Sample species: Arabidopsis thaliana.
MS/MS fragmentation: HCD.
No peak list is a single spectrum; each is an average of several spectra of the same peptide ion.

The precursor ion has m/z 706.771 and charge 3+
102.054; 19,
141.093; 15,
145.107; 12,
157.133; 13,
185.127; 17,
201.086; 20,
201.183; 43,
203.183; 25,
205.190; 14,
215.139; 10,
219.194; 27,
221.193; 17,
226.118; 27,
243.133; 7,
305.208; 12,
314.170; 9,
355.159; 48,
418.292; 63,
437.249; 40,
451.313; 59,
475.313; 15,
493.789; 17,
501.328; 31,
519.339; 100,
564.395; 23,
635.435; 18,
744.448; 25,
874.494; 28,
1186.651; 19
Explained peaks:
y1 +K[iTRAQ8plex]	451.313
y2 +I	564.395
y3 +A	635.435
b1 +[iTRAQ8plex]-L	418.292
b2 +T	519.339
b4 +PQ	744.448
b8	1186.651
b2-18	501.328
internal LA-28	157.133
internal LA	185.127
internal AE	201.086
internal EL-28	215.139
internal PQ	226.118
internal EL	243.133
internal ELA	314.170
internal PQE	355.159
imm. E	102.054
whole tag	305.208
Top hit: [iTRAQ8plex]-LTPQELAELIAAIK[iTRAQ8plex] - 0.99
Mods: an iTRAQ 8-plex tag on the N-terminus and an iTRAQ 8-plex tag on K14; Matched intensity: 67%; Taxon: Arabidopsis thaliana; Stretches of unproven order: P3-Q4, E5-E8, L9-A11